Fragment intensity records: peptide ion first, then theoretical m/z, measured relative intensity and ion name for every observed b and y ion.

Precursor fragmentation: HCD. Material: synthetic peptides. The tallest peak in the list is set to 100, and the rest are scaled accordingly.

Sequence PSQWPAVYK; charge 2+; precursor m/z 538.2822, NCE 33
pico m/z 147.113, int. 41 "y1"
pico m/z 185.092, int. 37 "b2"
pico m/z 289.171, int. 7 "y5++"
pico m/z 310.176, int. 44 "y2"
pico m/z 313.151, int. 34 "b3"
pico m/z 409.245, int. 9 "y3"
pico m/z 446.240, int. 3 "y7++"
pico m/z 480.282, int. 4 "y4"
pico m/z 499.230, int. 19 "b4"
pico m/z 577.334, int. 100 "y5"
pico m/z 596.283, int. 5 "b5"
pico m/z 667.320, int. 17 "b6"
pico m/z 763.414, int. 55 "y6"
pico m/z 766.388, int. 14 "b7"
pico m/z 891.472, int. 22 "y7"
pico m/z 929.452, int. 5 "b8"
pico m/z 978.504, int. 64 "y8"

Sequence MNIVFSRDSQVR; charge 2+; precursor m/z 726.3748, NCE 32
pico m/z 175.119, int. 68 "y1"
pico m/z 246.091, int. 100 "b2"
pico m/z 274.187, int. 6 "y2"
pico m/z 359.175, int. 64 "b3"
pico m/z 458.243, int. 11 "b4"
pico m/z 489.278, int. 86 "y4"
pico m/z 497.757, int. 5 "y8++"
pico m/z 547.291, int. 5 "y9++"
pico m/z 603.833, int. 7 "y10++"
pico m/z 604.305, int. 12 "y5"
pico m/z 605.312, int. 8 "b5"
pico m/z 660.855, int. 7 "y11++"
pico m/z 848.445, int. 4 "b7"
pico m/z 963.472, int. 61 "b8"
pico m/z 994.506, int. 3 "y8"
pico m/z 1050.504, int. 4 "b9"
pico m/z 1093.575, int. 3 "y9"
pico m/z 1178.562, int. 14 "b10"
pico m/z 1277.631, int. 15 "b11"

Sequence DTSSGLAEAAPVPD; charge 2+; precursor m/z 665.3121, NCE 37
pico m/z 134.045, int. 1 "y1"
pico m/z 217.082, int. 1 "b2"
pico m/z 231.098, int. 100 "y2"
pico m/z 427.219, int. 1 "y4"
pico m/z 448.167, int. 1 "b5"
pico m/z 561.251, int. 1 "b6"
pico m/z 632.289, int. 1 "b7"
pico m/z 761.331, int. 1 "b8"
pico m/z 832.368, int. 1 "b9"
pico m/z 903.405, int. 1 "b10"

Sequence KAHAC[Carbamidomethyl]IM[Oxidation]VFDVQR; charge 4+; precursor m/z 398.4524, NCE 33
pico m/z 113.071, int. 1 "b3+++"
pico m/z 175.119, int. 40 "y1"
pico m/z 200.139, int. 2 "b2"
pico m/z 201.627, int. 3 "y3++"
pico m/z 204.621, int. 1 "b4++"
pico m/z 259.140, int. 1 "y4++"
pico m/z 276.800, int. 4 "b7+++"
pico m/z 284.637, int. 11 "b5++"
pico m/z 303.178, int. 39 "y2"
pico m/z 337.198, int. 7 "b3"
pico m/z 341.179, int. 62 "b6++"
pico m/z 382.208, int. 1 "y6++"
pico m/z 402.246, int. 61 "y3"
pico m/z 408.235, int. 3 "b4"
pico m/z 414.696, int. 61 "b7++"
pico m/z 430.211, int. 1 "b11+++"
pico m/z 464.231, int. 8 "b8++"
pico m/z 517.273, int. 100 "y4"
pico m/z 568.266, int. 10 "b5"
pico m/z 595.278, int. 1 "b10++"
pico m/z 664.341, int. 17 "y5"
pico m/z 681.350, int. 10 "b6"
pico m/z 763.410, int. 1 "y6"
pico m/z 828.385, int. 8 "b7"
pico m/z 927.454, int. 1 "b8"